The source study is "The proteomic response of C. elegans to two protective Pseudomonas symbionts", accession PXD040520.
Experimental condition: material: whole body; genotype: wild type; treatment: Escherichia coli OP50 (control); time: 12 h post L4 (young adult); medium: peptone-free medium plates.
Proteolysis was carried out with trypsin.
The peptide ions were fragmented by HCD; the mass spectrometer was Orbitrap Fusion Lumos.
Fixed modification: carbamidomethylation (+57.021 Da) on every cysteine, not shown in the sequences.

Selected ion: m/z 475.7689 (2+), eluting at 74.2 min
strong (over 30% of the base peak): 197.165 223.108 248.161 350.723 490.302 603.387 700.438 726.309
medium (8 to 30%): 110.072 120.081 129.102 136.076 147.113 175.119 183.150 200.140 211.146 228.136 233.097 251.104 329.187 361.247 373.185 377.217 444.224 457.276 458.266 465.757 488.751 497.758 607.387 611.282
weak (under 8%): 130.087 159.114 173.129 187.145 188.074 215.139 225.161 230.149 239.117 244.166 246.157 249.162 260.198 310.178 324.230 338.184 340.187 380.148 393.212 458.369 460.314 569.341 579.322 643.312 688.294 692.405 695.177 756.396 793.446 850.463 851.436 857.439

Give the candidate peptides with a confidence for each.
#1 SYPLLTTR [0.98]

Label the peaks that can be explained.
{"136.076": "imm. Y", "175.119": "y1", "223.108": "a2", "251.104": "b2", "324.230": "int. PLL", "350.723": "y6^2", "377.217": "y3", "490.302": "y4", "603.387": "y5", "700.438": "y6"}

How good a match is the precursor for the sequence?
m/z (calc) = 475.7689; error = 0.0 ppm.

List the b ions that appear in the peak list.
b2.

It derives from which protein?
Tr-type G domain-containing protein (eftu-2, Q23463), residues 617 to 624; it is shared, with other genes numbering 1.